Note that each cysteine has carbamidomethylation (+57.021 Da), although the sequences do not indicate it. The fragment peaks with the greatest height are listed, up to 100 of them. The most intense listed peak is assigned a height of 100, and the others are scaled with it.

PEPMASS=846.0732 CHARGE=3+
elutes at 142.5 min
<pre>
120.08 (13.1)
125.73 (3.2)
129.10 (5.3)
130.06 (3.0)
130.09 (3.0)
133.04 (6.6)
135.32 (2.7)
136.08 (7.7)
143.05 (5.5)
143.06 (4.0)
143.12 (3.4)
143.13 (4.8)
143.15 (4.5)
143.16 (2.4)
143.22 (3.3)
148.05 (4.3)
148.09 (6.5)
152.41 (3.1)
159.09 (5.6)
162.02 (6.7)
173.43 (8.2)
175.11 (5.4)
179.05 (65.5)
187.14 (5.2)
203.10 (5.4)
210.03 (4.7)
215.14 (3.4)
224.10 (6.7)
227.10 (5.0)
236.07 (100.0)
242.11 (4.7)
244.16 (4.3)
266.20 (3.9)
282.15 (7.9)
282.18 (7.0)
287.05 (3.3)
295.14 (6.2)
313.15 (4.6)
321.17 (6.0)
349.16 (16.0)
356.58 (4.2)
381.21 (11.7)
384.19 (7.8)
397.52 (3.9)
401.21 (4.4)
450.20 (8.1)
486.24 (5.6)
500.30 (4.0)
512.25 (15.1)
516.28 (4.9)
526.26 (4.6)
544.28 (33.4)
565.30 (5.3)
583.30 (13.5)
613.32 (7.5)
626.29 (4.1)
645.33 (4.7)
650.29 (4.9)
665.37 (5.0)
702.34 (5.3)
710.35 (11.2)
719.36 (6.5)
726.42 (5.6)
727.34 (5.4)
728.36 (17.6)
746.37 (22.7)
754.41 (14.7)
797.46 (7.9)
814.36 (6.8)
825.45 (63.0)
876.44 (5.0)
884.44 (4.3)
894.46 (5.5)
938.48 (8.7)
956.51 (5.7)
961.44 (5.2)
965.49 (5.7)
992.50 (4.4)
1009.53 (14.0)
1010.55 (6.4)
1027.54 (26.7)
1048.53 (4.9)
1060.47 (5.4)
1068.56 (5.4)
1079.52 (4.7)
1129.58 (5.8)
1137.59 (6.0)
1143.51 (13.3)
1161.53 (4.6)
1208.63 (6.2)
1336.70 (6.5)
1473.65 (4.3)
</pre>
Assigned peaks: 179.05 = y1, 236.07 = y2, 349.16 = y3, 450.20 = y4, 203.10 = b2, 583.30 = b6, 746.37 = b7, 956.51 = b9, 1027.54 = b10, 282.15 = b3-H2O, 565.30 = b6-H2O, 728.36 = b7-H2O, 1009.53 = b10-H2O, 175.11 = a2, 224.10 = internal PGS-H2O, 242.11 = internal PGS, 282.18 = internal PLA, 313.15 = internal APGS, 381.21 = internal PPSV, 384.19 = internal PGSAA, 512.25 = internal PGSAAQ, 544.28 = internal PPSVY, 133.04 = immonium C(cam), 136.08 = immonium Y
Proposed sequence: TTPPSVYPLAPGSAAQTNSM[Oxidation]VTLGC (weak); else TTPPSVYPLAP[Oxidation]GSAAQTNSMVTLGC (weak)
The peaks do not settle the modification site.

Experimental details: Cleaved with trypsin. For these measurements the instrument was Orbitrap Fusion and fragmentation was done by HCD.